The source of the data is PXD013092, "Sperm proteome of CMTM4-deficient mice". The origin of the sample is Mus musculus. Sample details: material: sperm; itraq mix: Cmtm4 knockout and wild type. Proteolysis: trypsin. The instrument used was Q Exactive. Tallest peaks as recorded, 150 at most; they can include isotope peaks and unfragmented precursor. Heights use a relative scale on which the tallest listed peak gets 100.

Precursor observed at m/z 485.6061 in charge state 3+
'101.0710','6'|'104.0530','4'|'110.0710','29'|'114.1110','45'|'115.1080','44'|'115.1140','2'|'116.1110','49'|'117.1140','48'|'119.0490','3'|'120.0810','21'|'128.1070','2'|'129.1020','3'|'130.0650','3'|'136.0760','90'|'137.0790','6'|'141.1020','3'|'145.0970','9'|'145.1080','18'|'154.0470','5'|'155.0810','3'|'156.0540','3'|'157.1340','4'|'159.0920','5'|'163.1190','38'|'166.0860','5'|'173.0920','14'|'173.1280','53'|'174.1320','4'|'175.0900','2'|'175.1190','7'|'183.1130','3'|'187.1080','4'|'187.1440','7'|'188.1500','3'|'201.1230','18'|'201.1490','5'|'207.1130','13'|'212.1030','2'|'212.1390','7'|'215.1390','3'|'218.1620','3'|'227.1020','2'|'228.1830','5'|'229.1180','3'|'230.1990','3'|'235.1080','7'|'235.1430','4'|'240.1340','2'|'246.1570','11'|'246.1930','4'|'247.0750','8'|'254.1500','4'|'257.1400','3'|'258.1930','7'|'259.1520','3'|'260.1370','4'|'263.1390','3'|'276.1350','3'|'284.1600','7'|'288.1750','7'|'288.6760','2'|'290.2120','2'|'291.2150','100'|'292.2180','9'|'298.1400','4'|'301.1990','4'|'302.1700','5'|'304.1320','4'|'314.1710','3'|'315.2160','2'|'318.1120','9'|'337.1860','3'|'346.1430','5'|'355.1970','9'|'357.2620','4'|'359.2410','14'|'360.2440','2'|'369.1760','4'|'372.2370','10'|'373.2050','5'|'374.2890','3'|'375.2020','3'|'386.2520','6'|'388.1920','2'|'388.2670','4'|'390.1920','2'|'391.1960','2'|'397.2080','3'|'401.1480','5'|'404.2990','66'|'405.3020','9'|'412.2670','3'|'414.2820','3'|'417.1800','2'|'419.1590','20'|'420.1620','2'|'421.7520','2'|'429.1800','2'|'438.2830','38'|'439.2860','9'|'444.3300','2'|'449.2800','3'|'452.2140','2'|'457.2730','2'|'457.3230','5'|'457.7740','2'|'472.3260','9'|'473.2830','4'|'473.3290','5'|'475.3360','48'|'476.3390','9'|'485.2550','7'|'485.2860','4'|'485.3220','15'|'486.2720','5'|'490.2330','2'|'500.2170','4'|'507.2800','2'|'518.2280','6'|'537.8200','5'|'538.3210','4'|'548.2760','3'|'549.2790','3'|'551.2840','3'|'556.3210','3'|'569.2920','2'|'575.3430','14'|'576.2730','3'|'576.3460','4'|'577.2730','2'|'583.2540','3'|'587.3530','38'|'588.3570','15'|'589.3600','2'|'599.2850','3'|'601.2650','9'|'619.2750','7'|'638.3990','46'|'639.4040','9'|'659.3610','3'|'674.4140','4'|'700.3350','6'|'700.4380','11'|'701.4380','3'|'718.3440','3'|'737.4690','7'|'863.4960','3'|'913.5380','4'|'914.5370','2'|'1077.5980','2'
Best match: TVTAMDVVYALK[+144.1021] [confident]
Theoretical neutral mass: 1453.7972 Da
Error: -0.5 ppm
What each peak is:
* 291.22 = y1
* 404.30 = y2
* 475.34 = y3
* 638.40 = y4
* 737.47 = y5
* 201.12 = b2
* 302.17 = b3
* 373.21 = b4
* 619.28 = b6
* 718.34 = b7
* 457.32 = y3-H2O
* 183.11 = b2-H2O
* 284.16 = b3-H2O
* 355.20 = b4-H2O
* 601.27 = b6-H2O
* 700.34 = b7-H2O
* 173.13 = a2
* 145.10 = int TA-CO
* 155.08 = int TA-H2O
* 173.09 = int TA
* 207.11 = int YA-CO
* 235.11 = int YA
* 235.14 = int VY-CO
* 247.08 = int MD
* 263.14 = int VY
* 304.13 = int TAM
* 314.17 = int DVV
* 318.11 = int AMD
* 346.14 = int MDV
* 417.18 = int AMDV
* 419.16 = int TAMD
* 104.05 = immonium M
* 136.08 = immonium Y
* 145.11 = whole tag
* 114.11 = reporter
* 115.11 = reporter
* 115.11 = reporter
* 116.11 = reporter
* 117.11 = reporter
* 137.08 = immonium Y isotope
* 174.13 = a2 isotope
* 292.22 = y1 isotope
* 405.30 = y2 isotope
* 420.16 = int TAMD isotope
* 476.34 = y3 isotope
* 639.40 = y4 isotope